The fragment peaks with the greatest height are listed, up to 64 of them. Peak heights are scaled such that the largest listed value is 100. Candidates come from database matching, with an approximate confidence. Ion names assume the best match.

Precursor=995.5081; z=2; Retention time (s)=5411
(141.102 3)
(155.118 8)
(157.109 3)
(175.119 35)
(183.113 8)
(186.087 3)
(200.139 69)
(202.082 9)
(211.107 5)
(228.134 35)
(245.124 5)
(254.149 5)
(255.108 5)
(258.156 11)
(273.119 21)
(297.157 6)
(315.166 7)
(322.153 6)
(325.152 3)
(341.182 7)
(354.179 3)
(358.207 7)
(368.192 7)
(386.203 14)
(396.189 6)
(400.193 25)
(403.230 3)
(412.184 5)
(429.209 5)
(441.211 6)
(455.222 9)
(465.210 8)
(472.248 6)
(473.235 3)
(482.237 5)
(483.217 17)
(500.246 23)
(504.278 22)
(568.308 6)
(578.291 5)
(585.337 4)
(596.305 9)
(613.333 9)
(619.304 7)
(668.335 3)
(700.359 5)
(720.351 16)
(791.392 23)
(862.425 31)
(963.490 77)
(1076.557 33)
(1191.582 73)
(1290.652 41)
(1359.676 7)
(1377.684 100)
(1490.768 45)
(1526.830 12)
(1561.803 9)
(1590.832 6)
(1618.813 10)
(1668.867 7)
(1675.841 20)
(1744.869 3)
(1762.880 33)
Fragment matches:
175.12: y1+
403.23: y3+
504.28: y4+
619.30: y5+
720.35: y6+
791.39: y7+
862.43: y8+
1076.56: y10+
1191.58: y11+
1290.65: y12+
1377.68: y13+
1490.77: y14+
1561.80: y15+
1618.81: y16+
1675.84: y17+
1762.88: y18+
228.13: b2+
315.17: b3+
429.21: b5+
500.25: b6+
613.33: b7+
700.36: b8+
157.11: y1-H2O+
273.12: y2-NH3+
386.20: y3-NH3+
1359.68: y13-H2O+
1744.87: y18-H2O+
211.11: b2-NH3+
297.16: b3-H2O+
354.18: b4-H2O+
412.18: b5-NH3+
482.24: b6-H2O+
483.22: b6-NH3+
200.14: a2+
472.25: a6+
585.34: a7+
186.09: int GGA
202.08: int SGG
Interpretation: NISGGALSVDLTAATDTLDR
Reliability: 99%
Close rivals: none close
Matched intensity: 75%; Cleavages seen: 16 of 19; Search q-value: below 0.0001; Precursor neutral mass: 1989.002 Da

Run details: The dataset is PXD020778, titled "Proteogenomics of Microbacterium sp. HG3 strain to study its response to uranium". Species sampled: Microbacterium sp. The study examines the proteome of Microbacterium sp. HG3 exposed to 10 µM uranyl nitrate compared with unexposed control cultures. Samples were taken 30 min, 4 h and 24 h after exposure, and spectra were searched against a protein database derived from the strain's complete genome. Experimental condition: strain: HG3. The digestion used trypsin. The instrument in this experiment was Q Exactive HF.